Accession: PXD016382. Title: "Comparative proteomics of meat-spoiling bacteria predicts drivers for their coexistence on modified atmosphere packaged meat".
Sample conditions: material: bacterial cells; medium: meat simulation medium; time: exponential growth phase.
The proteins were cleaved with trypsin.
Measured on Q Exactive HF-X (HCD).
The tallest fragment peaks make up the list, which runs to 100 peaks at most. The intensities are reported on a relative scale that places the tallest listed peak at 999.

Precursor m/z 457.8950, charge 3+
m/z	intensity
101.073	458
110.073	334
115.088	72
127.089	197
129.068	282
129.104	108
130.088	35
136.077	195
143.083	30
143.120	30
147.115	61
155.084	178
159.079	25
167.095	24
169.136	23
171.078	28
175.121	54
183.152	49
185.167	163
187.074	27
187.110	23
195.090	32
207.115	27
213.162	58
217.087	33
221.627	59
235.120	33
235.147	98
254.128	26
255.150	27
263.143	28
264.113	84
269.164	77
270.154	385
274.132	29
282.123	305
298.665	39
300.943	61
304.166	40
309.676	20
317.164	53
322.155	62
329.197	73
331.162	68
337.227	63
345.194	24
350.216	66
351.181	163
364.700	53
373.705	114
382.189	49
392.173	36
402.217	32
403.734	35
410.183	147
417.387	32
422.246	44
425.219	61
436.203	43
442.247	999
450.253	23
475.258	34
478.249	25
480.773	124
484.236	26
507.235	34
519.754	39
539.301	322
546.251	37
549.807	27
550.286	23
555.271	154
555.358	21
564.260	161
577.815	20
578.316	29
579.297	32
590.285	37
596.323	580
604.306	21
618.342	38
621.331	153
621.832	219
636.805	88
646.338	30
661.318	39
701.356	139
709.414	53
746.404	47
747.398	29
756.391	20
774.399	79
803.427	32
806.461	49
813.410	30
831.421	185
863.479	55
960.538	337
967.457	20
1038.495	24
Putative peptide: VYAADEQRYEK 0.90
Molecular formula: C60H90N16O21
Theoretical neutral mass: 1370.6466 Da
Intensity explained: 14%
Bonds covered: 5 of 10
Measured neutral mass: 1370.663 Da
Order taken from the database: D5-E10
Marked peaks: 101.073: immonium Q, 129.104: y1-H2O, 130.088: y1-NH3, 136.077: immonium Y, 147.115: y1, 235.147: a2, 263.143: b2, 484.236: y7^2+, 519.754: y8^2+, 555.271: y9^2+, 636.805: y10^2+, 967.457: y7, 1038.495: y8